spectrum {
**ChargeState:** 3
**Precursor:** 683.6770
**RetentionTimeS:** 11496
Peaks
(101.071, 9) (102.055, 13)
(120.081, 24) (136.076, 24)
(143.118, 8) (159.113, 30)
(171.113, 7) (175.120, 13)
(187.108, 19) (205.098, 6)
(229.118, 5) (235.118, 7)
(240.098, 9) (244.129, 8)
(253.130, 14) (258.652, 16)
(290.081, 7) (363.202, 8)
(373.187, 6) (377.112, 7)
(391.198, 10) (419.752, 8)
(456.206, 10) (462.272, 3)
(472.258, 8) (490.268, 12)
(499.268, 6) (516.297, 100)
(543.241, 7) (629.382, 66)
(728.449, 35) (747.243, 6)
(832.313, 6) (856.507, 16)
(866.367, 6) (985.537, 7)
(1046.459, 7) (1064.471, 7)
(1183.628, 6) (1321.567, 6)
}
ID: SVGFVC(+57.02)ESPTEQVLPMLR, 99%
Formula: C89H145N23O28S2 | Calculated mass: 2048.0071 Da | Precursor mass error: +1.0 ppm | Bond coverage: 11 of 17 | Taxon: Homo sapiens | Order not shown by the fragments: S1-V2, C6-S8, P9-T10, P15-L17
Fragment ions: {"516.30": "y4", "629.38": "y5", "728.45": "y6", "159.11": "a2", "120.08": "immonium F", "187.11": "b2", "856.51": "y7", "258.65": "y4(2+)", "175.12": "y1", "102.06": "immonium E", "490.27": "b5", "391.20": "b4", "456.21": "internal-PTEQ", "101.07": "immonium Q", "363.20": "a4", "244.13": "b3", "472.26": "b5-H2O", "290.08": "internal-C(+57.02)E", "1046.46": "b10-H2O", "377.11": "internal-C(+57.02)ES", "1064.47": "b10", "205.10": "internal-GF", "373.19": "b4-H2O", "866.37": "b8", "1321.57": "b12", "499.27": "y4-NH3", "462.27": "a5"}

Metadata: Biological source: Homo sapiens. Acquired with HCD fragmentation.